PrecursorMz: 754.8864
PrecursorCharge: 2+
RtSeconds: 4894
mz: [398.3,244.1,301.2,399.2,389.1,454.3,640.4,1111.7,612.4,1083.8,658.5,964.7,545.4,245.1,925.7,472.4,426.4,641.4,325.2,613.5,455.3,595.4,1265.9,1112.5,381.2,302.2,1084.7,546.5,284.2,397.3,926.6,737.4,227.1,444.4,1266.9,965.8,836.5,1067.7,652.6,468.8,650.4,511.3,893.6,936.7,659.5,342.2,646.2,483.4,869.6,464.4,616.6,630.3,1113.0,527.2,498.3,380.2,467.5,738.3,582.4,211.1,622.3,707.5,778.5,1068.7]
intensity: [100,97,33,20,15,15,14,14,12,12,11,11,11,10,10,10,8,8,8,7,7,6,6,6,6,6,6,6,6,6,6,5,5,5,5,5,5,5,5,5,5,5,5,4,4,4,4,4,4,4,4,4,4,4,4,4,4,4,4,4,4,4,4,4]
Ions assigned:
mz,ion
244.1,y2
301.2,y3
398.3,y4
545.4,y5
869.6,y9
397.3,b3
454.3,b4
640.4,b5
737.4,b6
836.5,b7
893.6,b8
964.7,b9
1111.7,b10
1265.9,b12
227.1,y2-NH3
381.2,y4-NH3
622.3,b5-H2O
426.4,a4
612.4,a5
1083.8,a10
399.2,y4 iso1
641.4,b5 iso1
965.8,b9 iso1
1266.9,b12 iso1
Putative peptide: WPLGWPVGAFPGPQ (prob. 0.95)
PTMs: none | Calculated mass: 1507.7612 Da | Precursor error: -2.0 ppm | Explained intensity: 65% | Cleavages seen: 10 of 13 | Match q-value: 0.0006 | Cleavage: one end was not made by the enzyme | Residues whose order the peaks leave open: W1-L3, P13-Q14

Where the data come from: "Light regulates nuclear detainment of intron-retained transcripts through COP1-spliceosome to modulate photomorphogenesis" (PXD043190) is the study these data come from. Sample species: Arabidopsis thaliana. Conditions of this sample: genotype: DCS4 overexpression (Flag tag); treatment: immunoprecipitation bait DCS4 (Flag tag). Proteins were cut into peptides with trypsin. How were the spectra acquired? On Orbitrap Fusion, using HCD. Fragment tolerance: 0.5 m/z.